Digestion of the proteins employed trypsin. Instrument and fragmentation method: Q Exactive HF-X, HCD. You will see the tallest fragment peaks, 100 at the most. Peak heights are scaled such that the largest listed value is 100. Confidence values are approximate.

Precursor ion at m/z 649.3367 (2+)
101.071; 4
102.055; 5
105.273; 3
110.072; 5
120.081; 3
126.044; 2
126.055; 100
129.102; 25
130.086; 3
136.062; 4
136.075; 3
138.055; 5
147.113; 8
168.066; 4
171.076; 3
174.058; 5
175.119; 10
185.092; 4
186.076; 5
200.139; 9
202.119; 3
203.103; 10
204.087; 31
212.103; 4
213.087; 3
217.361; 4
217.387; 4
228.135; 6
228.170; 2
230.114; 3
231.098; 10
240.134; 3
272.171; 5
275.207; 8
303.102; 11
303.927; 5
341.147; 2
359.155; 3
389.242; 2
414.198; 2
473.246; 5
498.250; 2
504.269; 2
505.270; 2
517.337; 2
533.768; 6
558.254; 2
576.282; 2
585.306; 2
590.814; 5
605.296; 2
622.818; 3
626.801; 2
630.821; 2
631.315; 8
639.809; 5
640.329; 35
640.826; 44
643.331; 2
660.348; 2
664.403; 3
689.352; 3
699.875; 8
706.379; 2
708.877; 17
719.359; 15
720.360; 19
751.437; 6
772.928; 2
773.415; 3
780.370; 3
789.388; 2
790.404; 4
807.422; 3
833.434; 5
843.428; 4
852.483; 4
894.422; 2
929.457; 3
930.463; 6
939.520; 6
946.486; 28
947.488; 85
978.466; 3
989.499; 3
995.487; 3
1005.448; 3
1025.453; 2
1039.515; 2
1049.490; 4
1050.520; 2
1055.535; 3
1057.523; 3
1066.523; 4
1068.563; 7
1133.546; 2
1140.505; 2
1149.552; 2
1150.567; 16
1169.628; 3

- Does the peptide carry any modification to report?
  The answer is no.

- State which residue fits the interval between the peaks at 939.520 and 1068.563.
  Observed difference: 129.043. Matching residue: glutamate (E). Residue mass: 129.043.

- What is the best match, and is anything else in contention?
  QTESTSFLEKK
Estimated probability: 99%

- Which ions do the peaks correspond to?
  640.826 -> precursor-NH3++, 640.329 -> precursor-H2O++, 129.102 -> y1-H2O, 275.207 -> y2, 147.113 -> y1, 1068.563 -> y9, 939.520 -> y8, 751.437 -> y6, 102.055 -> imm(E), 101.071 -> a1, 852.483 -> y7, 212.103 -> b2-H2O, 130.086 -> y1-NH3, 230.114 -> b2, 213.087 -> b2-NH3, 120.081 -> imm(F), 664.403 -> y5, 359.155 -> b3, 1005.448 -> b9-H2O, 202.119 -> a2, 517.337 -> y4, 585.306 -> y10++, 341.147 -> b3-H2O, 576.282 -> b10++, 1133.546 -> b10-H2O, 894.422 -> b8

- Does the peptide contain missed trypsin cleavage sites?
  After K10; 1 in total.

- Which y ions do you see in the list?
  y1, y2, y4, y5, y6, y7, y8, y9 and y10.

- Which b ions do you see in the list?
  b2, b3, b8 and b10.

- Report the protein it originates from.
  Proteasome subunit alpha type-6 (Psma6, Q9QUM9), residues 172 to 182.